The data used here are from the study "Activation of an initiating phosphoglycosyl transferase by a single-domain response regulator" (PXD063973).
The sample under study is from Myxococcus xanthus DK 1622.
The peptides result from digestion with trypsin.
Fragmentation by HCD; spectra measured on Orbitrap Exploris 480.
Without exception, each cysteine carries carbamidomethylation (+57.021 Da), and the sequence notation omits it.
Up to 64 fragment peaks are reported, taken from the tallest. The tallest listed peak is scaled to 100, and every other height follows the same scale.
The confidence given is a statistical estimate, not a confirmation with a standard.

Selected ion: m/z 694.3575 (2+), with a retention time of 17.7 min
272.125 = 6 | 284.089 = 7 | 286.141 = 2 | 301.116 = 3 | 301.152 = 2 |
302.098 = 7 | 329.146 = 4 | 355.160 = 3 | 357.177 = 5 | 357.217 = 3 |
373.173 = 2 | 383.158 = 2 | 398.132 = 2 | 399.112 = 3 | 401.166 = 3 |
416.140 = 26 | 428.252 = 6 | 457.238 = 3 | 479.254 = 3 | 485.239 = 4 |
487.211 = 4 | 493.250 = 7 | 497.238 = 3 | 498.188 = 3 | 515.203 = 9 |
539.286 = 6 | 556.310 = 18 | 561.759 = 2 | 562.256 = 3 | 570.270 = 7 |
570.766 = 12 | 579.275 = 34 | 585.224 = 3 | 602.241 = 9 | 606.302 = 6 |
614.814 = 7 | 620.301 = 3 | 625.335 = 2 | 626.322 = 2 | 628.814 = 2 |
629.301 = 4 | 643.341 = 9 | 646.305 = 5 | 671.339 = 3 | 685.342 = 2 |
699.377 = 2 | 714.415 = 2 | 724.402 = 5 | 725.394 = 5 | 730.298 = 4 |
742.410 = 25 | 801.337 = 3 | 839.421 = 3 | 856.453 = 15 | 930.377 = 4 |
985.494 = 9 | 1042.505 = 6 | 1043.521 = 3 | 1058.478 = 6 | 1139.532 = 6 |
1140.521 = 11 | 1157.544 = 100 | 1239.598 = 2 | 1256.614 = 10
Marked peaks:
- 646.305: y6
- 357.217: b3
- 428.252: b4
- 556.310: b5
- 643.341: b6
- 742.410: b7
- 856.453: b8
- 985.494: b9
- 493.250: b9 2+
- 1157.544: b11
- 579.275: b11 2+
- 1256.614: b12
- 628.814: b12 2+
- 539.286: b5-NH3
- 625.335: b6-H2O
- 626.322: b6-NH3
- 724.402: b7-H2O
- 839.421: b8-NH3
- 1139.532: b11-H2O
- 1140.521: b11-NH3
- 570.270: b11-H2O 2+
- 570.766: b11-NH3 2+
- 1239.598: b12-NH3
- 620.301: b12-NH3 2+
- 714.415: a7
- 272.125: GDV internal
- 284.089: EGD-H2O internal
- 301.116: NEG internal
- 301.152: SVN internal
- 302.098: EGD internal
- 329.146: EAQ internal
- 401.166: EGDV internal
- 416.140: NEGD internal
- 457.238: KEAQ internal
Assignment: VKEAQSVNEGDVL
Estimated probability: 99%
Modified residues: none | Error: +1.0 ppm | Matched intensity: 76% | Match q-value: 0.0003 | Protein: Biotin/lipoic acid binding domain protein (MXAN_5594, Q1D0U0) | Location: 54-66 | Protein's organism: Myxococcus xanthus | Neutral mass: 1386.700 Da | Specificity: one end was not made by the enzyme | Residues the ladder does not order: V1-E3, G10-D11